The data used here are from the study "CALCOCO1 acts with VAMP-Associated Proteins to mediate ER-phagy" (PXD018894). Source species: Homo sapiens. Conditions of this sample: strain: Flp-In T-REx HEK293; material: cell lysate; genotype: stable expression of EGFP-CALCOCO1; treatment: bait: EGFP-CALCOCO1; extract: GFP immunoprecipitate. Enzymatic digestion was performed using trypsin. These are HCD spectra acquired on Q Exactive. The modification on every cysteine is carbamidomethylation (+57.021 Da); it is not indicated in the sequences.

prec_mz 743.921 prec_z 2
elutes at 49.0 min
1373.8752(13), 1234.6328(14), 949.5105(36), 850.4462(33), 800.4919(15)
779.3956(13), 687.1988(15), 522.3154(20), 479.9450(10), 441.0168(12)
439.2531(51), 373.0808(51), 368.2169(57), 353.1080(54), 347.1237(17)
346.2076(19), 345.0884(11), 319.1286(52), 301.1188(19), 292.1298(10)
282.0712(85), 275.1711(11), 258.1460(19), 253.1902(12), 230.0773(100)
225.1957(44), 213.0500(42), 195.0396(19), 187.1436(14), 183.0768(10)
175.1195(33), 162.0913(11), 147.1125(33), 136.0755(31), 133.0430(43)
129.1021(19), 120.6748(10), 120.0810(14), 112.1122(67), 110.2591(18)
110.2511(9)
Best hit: [Delta:H(2)C(2)]-ILDAVVAQEPLHR [fairly confident]
Explained intensity: 32%
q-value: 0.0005
Organism: Homo sapiens
Order taken from the database: I1-L2, A7-E9, P10-H12
Explained peaks:
- y1 +R, 175.1195
- y4 +PLH, 522.3154
- y7 +AQE, 850.4462
- y8 +V, 949.5105
- y11 +DAV, 1234.6328
- b2 +[Delta:H(2)C(2)]-IL, 253.1902
- b3 +D, 368.2169
- b4 +A, 439.2531
- a1, 112.1122
- a2, 225.1957